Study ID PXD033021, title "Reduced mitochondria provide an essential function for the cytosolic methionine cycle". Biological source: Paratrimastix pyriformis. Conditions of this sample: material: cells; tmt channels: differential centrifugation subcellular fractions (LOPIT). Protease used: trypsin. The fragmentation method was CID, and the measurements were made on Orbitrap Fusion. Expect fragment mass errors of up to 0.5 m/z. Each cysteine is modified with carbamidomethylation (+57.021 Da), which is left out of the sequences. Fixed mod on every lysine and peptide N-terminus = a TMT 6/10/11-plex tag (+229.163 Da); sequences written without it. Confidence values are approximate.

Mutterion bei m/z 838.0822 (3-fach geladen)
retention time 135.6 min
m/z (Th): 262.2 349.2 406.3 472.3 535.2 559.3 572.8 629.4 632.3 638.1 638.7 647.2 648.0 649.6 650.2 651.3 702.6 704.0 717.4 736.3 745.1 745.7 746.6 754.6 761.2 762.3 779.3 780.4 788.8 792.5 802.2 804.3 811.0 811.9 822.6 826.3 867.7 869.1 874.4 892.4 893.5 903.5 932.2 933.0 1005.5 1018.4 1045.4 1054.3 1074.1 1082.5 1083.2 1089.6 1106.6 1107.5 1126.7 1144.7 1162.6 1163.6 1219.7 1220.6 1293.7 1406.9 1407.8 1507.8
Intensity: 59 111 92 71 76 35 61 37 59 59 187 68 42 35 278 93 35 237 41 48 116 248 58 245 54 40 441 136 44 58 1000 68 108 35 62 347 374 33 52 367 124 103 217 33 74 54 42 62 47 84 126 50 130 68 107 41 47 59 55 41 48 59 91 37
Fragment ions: 262.2 y2 | 349.2 y3 | 406.3 y4 | 535.2 y5 | 650.2 y6 | 779.3 y7 | 892.4 y8 | 1005.5 y9 | 1106.6 y10 | 1219.7 y11 | 472.3 b2 | 559.3 b3 | 717.4 b5 | 804.3 b6 | 903.5 b7 | 1018.4 b8 | 1162.6 b10 | 1293.7 b11 | 704.0 b12++ | 1507.8 b13 | 754.6 b13++ | 811.0 b14++ | 867.7 b15++ | 932.2 b16++ | 1082.5 b19++ | 632.3 y6-H2O | 761.2 y7-H2O | 874.4 y8-H2O | 1089.6 y10-NH3 | 1144.7 b10-H2O | 802.2 b14-H2O++ | 638.7 b11-H2O++ or b11-NH3++ | 651.3 y6 isotope | 780.4 y7 isotope | 893.5 y8 isotope | 1107.5 y10 isotope | 1220.6 y11 isotope
Possible sequences:
  ELSGTSVDGSMITLLEDEGSSR [0.99]
Modifications: only the fixed ones | Calculated mass: 2511.2213 Da | Share of listed intensity explained: 72% | Cleavages seen: 17 of 21 | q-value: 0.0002 | From protein: RRM domain-containing protein (PAPYR_5114, A0ABQ8UIK3) | Protein positions: 347-368 | Taxon: Paratrimastix pyriformis | Neutral mass: 2511.225 Da | Residues whose order the peaks leave open: E1-L2, G4-T5, G9-S10, S21-R22